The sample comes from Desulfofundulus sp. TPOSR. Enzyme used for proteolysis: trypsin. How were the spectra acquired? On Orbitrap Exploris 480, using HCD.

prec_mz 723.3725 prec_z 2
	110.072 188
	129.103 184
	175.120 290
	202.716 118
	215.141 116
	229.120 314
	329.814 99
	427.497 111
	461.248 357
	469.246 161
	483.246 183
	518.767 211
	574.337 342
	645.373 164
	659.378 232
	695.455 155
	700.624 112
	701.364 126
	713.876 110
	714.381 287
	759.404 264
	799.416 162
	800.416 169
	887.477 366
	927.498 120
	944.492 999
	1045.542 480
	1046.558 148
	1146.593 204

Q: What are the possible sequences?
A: LDATTGQNAISQAR
Estimated probability: 99%

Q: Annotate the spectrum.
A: y1 175.120, b2 229.120, y4 461.248, y5 574.337, y6 645.373, p-H2O^2+ 714.381, y7 759.404, y8 887.477, y9 944.492, y10 1045.542, y11 1146.593